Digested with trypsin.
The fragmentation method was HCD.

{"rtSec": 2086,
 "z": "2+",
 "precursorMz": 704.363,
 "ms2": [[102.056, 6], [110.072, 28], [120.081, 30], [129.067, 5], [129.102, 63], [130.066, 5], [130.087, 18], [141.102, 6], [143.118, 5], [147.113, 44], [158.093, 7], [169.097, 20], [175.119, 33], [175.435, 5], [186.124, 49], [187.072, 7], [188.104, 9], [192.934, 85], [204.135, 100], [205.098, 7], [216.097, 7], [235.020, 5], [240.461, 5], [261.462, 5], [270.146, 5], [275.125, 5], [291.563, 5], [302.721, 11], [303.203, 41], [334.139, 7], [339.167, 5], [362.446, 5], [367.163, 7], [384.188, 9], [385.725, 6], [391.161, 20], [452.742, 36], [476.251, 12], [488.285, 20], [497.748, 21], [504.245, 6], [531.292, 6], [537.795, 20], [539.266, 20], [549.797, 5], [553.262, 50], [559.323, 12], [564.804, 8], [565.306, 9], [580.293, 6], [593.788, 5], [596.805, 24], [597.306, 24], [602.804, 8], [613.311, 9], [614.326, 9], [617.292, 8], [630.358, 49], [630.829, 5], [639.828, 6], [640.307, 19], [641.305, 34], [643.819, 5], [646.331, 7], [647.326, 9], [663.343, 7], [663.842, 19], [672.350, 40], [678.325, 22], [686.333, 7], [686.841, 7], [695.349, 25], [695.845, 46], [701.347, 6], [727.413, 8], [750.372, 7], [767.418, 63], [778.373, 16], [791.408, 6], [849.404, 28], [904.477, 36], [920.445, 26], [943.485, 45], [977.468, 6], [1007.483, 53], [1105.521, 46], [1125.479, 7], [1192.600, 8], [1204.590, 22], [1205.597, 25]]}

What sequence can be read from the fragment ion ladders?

Precursor m/z 704.363 at 2+ works out to 1406.711 Da neutral mass.

Beginning at water plus a proton (19.018), read the y ions from the C-terminus:
y1 147.113: +128.095 = K
y2 204.135: +57.022 = G
y3 303.203: +99.068 = V
y5 488.285: +185.082 = a gap that may be A + N, or G + Q (this step gives no order)
y6 559.323: +71.038 = A
y7 630.358: +71.035 = A
y8 767.418: +137.060 = H
y9 904.477: +137.059 = H
Subtract the last y ion from the whole peptide (MH+): 503.24 = a gap (residues unknown)

b series read N-terminus first; origin at a proton (1.007):
b2 205.098: +204.091 = a gap that may be F + G (this step gives no order)
b3 334.139: +129.041 = tentatively E
b4 391.161: +57.022 = G
b5 504.245: +113.084 = L/I
b6 641.305: +137.060 = H
b7 778.373: +137.068 = H
b8 849.404: +71.031 = A
b9 920.445: +71.041 = A
b10 977.468: +57.023 = G
b11 1105.521: +128.053 = Q
b12 1204.590: +99.069 = V
MH+ less water exceeds the last b ion by 185.12, corresponding to a gap that may be G + K (this step gives no order)

Result: <204.091><129.041>GLHHAAGQVGK, incomplete where a mass is shown. Any L could be I.

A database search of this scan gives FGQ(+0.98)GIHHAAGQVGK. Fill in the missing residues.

The gap of 204.091 is FG, calculated 204.090.
The gap of 129.041 is Q(+0.98), calculated 129.043.
Its calculated mass is 1406.705 Da, and the precursor gives 1406.711.

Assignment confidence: 0.99
Fragment annotation:
147.113  y1
204.135  y2
303.203  y3
488.285  y5
559.323  y6
630.358  y7
767.418  y8
904.477  y9
452.742  y9^2+
537.795  y11^2+
630.829  y13^2+
205.098  b2
334.139  b3
391.161  b4
504.245  b5
641.305  b6
778.373  b7
849.404  b8
920.445  b9
977.468  b10
1105.521  b11
553.262  b11^2+
1204.590  b12
602.804  b12^2+
129.102  y1-18
130.087  y1-17
186.124  y2-18
593.788  b12-18^2+
476.251  a5
613.311  a6
750.372  a7
695.349  parent-18^2+
695.845  parent-17^2+
129.067  int(AG)
187.072  int(GQ(+0.98))
275.125  int(HH)
110.072  Imm-H
120.081  Imm-F
1205.597  b12 iso1